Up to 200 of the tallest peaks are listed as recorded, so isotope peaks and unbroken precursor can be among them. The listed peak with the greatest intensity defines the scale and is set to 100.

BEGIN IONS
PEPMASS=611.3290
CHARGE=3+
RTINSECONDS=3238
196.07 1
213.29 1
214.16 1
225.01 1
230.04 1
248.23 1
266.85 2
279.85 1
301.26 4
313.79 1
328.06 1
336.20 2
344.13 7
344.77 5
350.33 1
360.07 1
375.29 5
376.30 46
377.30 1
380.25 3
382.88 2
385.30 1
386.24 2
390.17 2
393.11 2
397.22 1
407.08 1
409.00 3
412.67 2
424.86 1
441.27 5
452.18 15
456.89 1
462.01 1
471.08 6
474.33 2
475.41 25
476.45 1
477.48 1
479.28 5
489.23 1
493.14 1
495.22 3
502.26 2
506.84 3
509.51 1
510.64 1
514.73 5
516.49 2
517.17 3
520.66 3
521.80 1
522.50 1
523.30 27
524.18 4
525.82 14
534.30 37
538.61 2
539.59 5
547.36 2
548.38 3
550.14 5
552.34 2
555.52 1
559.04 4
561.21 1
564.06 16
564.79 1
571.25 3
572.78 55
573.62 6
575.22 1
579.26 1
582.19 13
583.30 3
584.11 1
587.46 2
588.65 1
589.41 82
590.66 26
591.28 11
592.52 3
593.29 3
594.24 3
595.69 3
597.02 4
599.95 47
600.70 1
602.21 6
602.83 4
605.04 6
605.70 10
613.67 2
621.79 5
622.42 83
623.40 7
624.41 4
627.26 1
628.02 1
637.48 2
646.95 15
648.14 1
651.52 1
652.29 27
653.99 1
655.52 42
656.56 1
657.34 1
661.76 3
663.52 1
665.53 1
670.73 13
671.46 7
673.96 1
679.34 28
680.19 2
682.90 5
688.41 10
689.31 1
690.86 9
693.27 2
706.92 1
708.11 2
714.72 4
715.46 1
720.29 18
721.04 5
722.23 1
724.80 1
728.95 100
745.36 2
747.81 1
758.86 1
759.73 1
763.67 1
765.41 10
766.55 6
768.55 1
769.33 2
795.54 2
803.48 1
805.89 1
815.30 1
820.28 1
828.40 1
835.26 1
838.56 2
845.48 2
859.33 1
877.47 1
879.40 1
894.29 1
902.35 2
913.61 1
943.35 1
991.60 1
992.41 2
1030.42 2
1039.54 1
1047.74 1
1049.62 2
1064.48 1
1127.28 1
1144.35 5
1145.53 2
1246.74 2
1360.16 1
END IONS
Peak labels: 376.30 [y1 +K(tmt)], 475.41 [y2 +V], 589.41 [y3 +N], 688.41 [y4 +V], 344.77 [y4++], 534.30 [y7++ +HQN], 591.28 [y8++ +L], 655.52 [y9++ +E], 690.86 [y10++ +A], 301.26 [b1 +(tmt)-A], 452.18 [b2 +C(triox)], 523.30 [b3 +A], 652.29 [b4 +E], 765.41 [b5 +L], 1030.42 [b7 +HQ], 572.78 [b8++ +N], 622.42 [b9++ +V], 679.34 [b10++ +N], 728.95 [b11++ +V], 671.46 [y4-NH3], 564.06 [b8-H2O++], 495.22 [a3], 670.73 [b10-H2O++ or b10-NH3++], 720.29 [b11-H2O++ or b11-NH3++], 605.70 [precursor-H2O+++], 377.30 [y1 13C], 476.45 [y2 13C], 524.18 [b3 13C], 689.31 [y4 13C]
Leading candidate: (tmt)-AC(triox)AELHQNVNVK(tmt)
Confidence: very likely
Monoisotopic mass: 1830.9664 Da; Mass error: -0.7 ppm; Protein's organism: Homo sapiens; Observed mass: 1830.965 Da; Stretches of unproven order: H6-Q7

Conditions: Derived from Homo sapiens. Experimental condition: fraction: 18. Protein digestion was performed with trypsin. The peptide ions were fragmented by CID; the mass spectrometer was Orbitrap Fusion Lumos. Fragment masses are of low resolution, good to about 0.5 m/z.